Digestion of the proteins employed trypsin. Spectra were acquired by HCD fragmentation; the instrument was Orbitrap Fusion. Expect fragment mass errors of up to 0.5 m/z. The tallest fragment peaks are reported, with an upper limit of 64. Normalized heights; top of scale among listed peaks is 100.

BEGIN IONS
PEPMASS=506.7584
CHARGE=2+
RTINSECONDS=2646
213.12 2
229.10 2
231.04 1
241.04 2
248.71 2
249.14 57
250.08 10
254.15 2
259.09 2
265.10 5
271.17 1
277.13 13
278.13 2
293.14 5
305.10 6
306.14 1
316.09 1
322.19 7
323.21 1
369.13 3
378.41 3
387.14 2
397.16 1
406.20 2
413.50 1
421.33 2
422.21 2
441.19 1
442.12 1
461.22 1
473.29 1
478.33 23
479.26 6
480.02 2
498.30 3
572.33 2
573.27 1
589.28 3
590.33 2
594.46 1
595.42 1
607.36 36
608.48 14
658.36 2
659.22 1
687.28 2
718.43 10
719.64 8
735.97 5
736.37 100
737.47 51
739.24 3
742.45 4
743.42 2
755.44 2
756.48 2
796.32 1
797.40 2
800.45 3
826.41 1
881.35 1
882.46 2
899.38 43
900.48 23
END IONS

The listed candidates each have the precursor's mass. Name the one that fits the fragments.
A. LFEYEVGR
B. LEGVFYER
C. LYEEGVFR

LYEEGVFR, labeled C.

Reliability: 99%
Labelled peaks: a2 (249.14) | b2-H2O (259.09) | b2 (277.13) | y2-NH3 (305.10) | y2 (322.19) | b3 (406.20) | y3 (421.33) | y4 (478.33) | y4 isotope (479.26) | y5-H2O (589.28) | y5 (607.36) | y5 isotope (608.48) | y6-H2O (718.43) | y6 (736.37) | y6 isotope (737.47) | y7 (899.38) | y7 isotope (900.48)